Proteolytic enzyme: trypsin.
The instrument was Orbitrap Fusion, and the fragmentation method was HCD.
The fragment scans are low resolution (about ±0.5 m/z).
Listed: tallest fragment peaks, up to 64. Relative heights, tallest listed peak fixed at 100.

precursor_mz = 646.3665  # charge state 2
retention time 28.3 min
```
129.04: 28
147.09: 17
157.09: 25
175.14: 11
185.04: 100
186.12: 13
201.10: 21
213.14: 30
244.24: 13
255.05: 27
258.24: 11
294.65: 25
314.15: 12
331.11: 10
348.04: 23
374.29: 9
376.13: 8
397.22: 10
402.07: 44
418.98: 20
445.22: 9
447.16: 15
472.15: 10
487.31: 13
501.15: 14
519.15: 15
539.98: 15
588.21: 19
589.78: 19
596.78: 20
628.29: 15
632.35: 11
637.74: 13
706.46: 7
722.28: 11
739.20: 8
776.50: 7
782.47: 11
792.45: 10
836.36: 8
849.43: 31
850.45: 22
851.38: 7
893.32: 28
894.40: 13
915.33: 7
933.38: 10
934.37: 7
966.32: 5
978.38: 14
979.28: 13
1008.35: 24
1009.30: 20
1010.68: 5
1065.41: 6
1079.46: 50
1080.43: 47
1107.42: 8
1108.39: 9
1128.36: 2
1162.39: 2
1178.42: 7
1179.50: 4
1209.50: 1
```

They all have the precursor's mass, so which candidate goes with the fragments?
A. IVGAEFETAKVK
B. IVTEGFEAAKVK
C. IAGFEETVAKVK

B; IVTEGFEAAKVK. Matched b and y ions by option: 8 for A, 14 for B and 7 for C.

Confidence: high, 99%
Fragment ions:
- y1-18, 129.04
- y1, 147.09
- a2, 185.04
- b2, 213.14
- b3, 314.15
- y3, 374.29
- y4, 445.22
- a5, 472.15
- y11^2+, 589.78
- y6-17, 628.29
- b7, 776.50
- y7, 792.45
- y8, 849.43
- y9, 978.38
- y10, 1079.46
- y11, 1178.42
- y11 isotope, 1179.50